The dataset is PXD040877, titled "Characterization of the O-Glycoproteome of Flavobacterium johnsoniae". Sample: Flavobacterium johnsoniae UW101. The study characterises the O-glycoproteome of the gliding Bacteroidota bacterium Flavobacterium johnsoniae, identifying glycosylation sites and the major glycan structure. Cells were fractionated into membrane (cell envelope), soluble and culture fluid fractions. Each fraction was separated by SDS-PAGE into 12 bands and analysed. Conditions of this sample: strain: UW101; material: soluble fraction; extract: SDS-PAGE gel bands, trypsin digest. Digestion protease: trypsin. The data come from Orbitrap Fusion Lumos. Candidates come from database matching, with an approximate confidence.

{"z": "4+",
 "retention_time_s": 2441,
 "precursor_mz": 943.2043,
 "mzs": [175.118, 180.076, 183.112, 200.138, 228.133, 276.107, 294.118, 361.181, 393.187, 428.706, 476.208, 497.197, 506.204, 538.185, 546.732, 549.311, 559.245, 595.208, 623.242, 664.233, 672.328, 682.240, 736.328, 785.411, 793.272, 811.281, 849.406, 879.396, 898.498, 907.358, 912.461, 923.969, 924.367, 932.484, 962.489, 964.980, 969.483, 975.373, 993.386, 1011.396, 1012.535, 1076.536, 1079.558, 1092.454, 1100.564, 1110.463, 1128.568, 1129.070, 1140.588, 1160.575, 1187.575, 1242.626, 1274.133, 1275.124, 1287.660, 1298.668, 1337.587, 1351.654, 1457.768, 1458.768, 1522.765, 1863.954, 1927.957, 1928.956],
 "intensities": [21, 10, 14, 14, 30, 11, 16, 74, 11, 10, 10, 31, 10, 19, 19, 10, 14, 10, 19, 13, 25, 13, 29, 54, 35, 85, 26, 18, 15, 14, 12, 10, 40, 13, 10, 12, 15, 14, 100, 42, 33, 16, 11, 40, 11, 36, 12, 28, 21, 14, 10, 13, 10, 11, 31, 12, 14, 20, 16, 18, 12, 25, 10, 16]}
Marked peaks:
175.12 y1 +R
361.18 y3 +GE
476.21 y4 +D
623.24 y5 +M[Oxidation]
736.33 y6 +L
849.41 y7 +L
962.49 y8 +I
1076.54 y9 +N
1351.65 y11 +FQ
1927.96 y17
1160.58 y21²⁺
1274.13 y23²⁺ +NL
180.08 b1 +[Acetyl]-H
294.12 b2 +N
538.19 b4 +ED
595.21 b5 +G
682.24 b6 +S
811.28 b7 +E
924.37 b8 +L
1011.40 b9 +S
506.20 b9²⁺
1110.46 b10 +V
1337.59 b12 +LN
559.25 y5-CH4SO
672.33 y6-CH4SO
785.41 y7-CH4SO
898.50 y8-CH4SO
1012.54 y9-CH4SO
1140.59 y10-CH4SO
1187.58 y10-NH3
1287.66 y11-CH4SO
1457.77 y13-CH4SO
1863.95 y17-CH4SO
1128.57 y21-CH4SO²⁺
276.11 b2-H2O
664.23 b6-H2O
793.27 b7-H2O
993.39 b9-H2O
497.20 b9-H2O²⁺
1092.45 b10-H2O
546.73 b10-H2O²⁺
200.14 int LN-CO
228.13 int LN
393.19 int GPTH
1129.07 y21-CH4SO²⁺ M+1
1458.77 y13-CH4SO M+1
1928.96 y17 M+1
Potential peptides:
- [Acetyl]-HNEDGSELSVLNLGPTHPATHGIFQNILLM[Oxidation]DGER (90%)
Elemental formula: C162H253N47O55S
Precursor error: -7.6 ppm
Bonds covered: 22 of 33
Stretches of unproven order: E3-D4, G14-H17, P18-I23, F24-Q25, G32-E33